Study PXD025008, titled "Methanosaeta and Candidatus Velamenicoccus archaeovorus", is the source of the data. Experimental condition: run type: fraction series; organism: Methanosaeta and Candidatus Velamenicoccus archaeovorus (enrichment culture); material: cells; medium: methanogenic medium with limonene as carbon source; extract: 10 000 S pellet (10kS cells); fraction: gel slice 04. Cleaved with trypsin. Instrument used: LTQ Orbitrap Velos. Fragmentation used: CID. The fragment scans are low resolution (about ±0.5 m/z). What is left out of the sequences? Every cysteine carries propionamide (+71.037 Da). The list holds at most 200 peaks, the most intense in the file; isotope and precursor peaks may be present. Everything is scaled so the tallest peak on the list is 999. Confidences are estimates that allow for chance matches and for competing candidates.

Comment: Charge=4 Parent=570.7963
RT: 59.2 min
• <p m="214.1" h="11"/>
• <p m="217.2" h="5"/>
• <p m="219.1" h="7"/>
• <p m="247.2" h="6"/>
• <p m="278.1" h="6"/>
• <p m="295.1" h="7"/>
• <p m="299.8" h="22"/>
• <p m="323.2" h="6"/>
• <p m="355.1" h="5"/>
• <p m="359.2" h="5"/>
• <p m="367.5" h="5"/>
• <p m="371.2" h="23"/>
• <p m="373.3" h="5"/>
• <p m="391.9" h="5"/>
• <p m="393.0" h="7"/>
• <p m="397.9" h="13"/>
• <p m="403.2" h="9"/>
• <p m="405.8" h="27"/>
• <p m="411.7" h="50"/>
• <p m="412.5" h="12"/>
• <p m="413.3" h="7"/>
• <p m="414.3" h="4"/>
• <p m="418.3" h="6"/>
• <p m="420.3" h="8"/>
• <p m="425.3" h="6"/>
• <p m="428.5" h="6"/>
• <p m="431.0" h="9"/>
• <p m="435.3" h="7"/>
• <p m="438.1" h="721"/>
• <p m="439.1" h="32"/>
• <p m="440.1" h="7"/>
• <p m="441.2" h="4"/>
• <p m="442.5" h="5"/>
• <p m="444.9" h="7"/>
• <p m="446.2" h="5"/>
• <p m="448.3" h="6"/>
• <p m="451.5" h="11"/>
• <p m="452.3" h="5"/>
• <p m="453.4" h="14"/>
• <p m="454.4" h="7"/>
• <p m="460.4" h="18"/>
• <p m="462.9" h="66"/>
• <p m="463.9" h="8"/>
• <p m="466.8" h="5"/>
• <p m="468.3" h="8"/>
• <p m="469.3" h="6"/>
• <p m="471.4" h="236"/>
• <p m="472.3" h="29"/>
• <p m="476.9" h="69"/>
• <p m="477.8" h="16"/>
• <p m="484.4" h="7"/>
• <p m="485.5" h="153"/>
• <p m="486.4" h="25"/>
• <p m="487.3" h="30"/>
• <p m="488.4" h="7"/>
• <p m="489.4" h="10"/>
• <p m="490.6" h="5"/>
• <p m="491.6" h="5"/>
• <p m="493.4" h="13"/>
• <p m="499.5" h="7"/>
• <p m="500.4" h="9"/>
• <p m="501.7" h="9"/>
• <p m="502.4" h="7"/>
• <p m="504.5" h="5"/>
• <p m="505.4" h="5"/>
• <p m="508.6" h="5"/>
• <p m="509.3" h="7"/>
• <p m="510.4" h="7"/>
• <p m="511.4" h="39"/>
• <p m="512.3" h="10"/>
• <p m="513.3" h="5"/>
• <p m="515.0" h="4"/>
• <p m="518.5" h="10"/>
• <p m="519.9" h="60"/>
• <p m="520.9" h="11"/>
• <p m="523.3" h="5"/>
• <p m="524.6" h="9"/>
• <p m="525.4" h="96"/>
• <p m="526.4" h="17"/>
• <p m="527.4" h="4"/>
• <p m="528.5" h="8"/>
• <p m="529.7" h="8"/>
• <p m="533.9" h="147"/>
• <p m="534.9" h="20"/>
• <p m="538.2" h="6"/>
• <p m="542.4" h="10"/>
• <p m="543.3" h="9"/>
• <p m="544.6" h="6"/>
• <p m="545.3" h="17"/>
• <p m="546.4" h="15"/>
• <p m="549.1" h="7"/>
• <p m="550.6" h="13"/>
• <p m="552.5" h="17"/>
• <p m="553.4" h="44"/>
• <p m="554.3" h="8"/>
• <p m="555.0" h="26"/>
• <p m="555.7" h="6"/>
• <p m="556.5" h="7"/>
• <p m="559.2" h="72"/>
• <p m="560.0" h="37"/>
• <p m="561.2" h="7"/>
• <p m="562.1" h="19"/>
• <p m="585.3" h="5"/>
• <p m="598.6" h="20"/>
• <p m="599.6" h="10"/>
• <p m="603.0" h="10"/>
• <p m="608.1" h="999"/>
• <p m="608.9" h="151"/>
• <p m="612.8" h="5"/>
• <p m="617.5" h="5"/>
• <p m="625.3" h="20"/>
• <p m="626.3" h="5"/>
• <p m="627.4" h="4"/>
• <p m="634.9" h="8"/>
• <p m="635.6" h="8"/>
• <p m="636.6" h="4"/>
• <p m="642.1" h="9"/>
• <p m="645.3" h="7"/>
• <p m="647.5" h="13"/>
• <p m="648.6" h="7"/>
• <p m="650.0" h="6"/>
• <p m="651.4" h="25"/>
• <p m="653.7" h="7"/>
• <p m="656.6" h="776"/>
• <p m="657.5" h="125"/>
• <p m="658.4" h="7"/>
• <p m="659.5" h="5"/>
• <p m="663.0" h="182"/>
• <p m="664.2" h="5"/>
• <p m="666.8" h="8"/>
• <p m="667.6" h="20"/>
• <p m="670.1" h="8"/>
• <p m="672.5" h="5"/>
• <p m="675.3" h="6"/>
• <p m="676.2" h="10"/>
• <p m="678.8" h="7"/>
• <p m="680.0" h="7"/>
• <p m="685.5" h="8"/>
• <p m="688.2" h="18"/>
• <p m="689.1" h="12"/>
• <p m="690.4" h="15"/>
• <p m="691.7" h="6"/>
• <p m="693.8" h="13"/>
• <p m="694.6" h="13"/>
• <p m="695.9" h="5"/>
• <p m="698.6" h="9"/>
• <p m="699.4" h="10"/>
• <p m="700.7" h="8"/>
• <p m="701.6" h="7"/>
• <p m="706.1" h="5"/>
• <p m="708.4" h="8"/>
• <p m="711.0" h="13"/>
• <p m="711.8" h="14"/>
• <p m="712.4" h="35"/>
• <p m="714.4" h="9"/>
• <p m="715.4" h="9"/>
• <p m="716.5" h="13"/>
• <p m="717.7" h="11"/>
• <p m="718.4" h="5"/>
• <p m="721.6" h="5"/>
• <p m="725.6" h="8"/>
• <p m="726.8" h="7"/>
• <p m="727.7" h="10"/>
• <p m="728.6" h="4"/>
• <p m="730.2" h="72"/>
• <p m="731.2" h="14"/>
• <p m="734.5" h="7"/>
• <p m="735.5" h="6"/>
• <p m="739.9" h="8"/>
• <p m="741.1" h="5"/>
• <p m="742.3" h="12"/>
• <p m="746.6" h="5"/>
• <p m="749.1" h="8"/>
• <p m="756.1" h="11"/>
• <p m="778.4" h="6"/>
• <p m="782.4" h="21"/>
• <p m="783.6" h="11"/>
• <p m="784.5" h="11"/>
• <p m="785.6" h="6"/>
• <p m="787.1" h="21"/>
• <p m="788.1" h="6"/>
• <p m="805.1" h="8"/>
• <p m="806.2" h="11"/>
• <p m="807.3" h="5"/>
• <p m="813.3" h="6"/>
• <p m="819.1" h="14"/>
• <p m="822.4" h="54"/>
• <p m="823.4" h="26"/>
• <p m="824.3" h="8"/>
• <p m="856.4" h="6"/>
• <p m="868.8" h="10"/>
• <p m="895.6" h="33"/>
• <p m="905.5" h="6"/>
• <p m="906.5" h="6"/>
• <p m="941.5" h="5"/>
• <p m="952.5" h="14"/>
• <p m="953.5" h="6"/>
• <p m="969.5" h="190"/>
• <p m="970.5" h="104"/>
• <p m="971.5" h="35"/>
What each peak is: y5++ (299.8) | y3 (371.2) | b6++ (411.7) | y12+++ (438.1) | b7++ (485.5) | b8++ (533.9) | y11++ (608.1) | y12++ (656.6) | y17+++ (663.0) | y13++ (730.2) | y14++ (787.1) | b6 (822.4) | b6 isotope (823.4) | b7 (969.5)
Possible identities:
#1 FM(+15.99)LHYNFPPFSVGEVKPVR (prob. 99%)
Formula: C109H158N26O26S
Calculated monoisotopic mass: 2279.1561 Da
Share of listed intensity explained: 55%
Cleavages seen: 7 of 18
Precursor neutral mass: 2279.156 Da